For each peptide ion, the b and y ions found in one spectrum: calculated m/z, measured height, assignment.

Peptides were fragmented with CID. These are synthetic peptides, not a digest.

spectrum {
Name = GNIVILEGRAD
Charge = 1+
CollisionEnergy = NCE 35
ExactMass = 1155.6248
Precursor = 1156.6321
Mass	rel. int.	Annotation
384.224	1.0	b4
418.204	11.0	y4
497.308	2.0	b5
547.247	2.0	y5
610.392	2.0	b6
660.331	3.0	y6
739.435	4.0	b7
773.415	2.0	y7
796.456	1.0	b8
872.484	3.0	y8
952.557	49.0	b9
985.568	3.0	y9
1023.595	100.0	b10
1099.611	4.0	y10
}

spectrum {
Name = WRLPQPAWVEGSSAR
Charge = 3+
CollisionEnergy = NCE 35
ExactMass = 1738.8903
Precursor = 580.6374
Mass	rel. int.	Annotation
175.119	3.0	y1
246.156	2.0	y2
277.166	2.0	b4²⁺
303.646	2.0	y6²⁺
333.188	5.0	y3
341.195	6.0	b5²⁺
343.188	2.0	b2
353.180	6.0	y7²⁺
389.722	4.0	b6²⁺
420.220	8.0	y4
425.240	35.0	b7²⁺
446.220	22.0	y8²⁺
456.272	3.0	b3
477.242	44.0	y5
481.738	1.0	y9²⁺
518.280	47.0	b8²⁺
530.265	34.0	y10²⁺
553.325	9.0	b4
567.814	100.0	b9²⁺
606.284	59.0	y6
632.335	59.0	b10²⁺
642.820	2.0	y12²⁺
660.846	9.0	b11²⁺
681.383	24.0	b5
699.362	4.0	y13²⁺
704.362	10.0	b12²⁺
705.353	40.0	y7
747.878	4.0	b13²⁺
777.413	2.0	y14²⁺
783.397	13.0	b14²⁺
849.473	19.0	b7
891.432	29.0	y8
962.469	1.0	y9
1035.552	5.0	b8
1059.522	4.0	y10
1134.621	2.0	b9
}

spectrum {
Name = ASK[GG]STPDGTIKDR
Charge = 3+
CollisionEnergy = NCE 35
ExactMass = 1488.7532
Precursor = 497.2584
Mass	rel. int.	Annotation
159.076	1.2	b2
175.119	24.7	y1
244.627	1.2	b4²⁺
266.166	2.4	y4²⁺
290.146	2.4	y2
295.151	3.5	b5²⁺
316.690	2.4	y5²⁺
345.201	60.0	y6²⁺
401.214	29.4	b3
402.714	5.9	y7²⁺
418.241	9.4	y3
429.701	1.2	b8²⁺
451.241	47.0	y8²⁺
480.225	12.9	b9²⁺
488.246	9.4	b4
501.764	2.4	y9²⁺
531.325	10.6	y4
536.767	10.6	b10²⁺
545.280	100.0	y10²⁺
589.294	5.9	b5
600.815	2.4	b11²⁺
632.373	2.4	y5
658.328	52.9	b12²⁺
666.349	36.5	y11²⁺
689.394	7.1	y6
709.865	4.7	y12²⁺
801.374	11.8	b7
804.421	1.2	y7
901.474	2.4	y8
}

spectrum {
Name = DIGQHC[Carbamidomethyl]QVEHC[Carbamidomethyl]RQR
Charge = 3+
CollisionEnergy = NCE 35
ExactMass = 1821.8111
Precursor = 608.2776
Mass	rel. int.	Annotation
229.118	7.1	b2
286.140	1.8	b3
303.178	1.8	y2
378.688	19.6	y5²⁺
443.209	5.4	y6²⁺
492.743	3.6	y7²⁺
534.232	3.6	b9²⁺
551.257	7.1	b5
556.773	8.9	y8²⁺
602.762	1.8	b10²⁺
636.788	42.9	y9²⁺
705.317	100.0	y10²⁺
760.828	5.4	b12²⁺
769.347	12.5	y11²⁺
797.857	83.9	y12²⁺
824.857	5.4	b13²⁺
1067.458	5.4	b9
}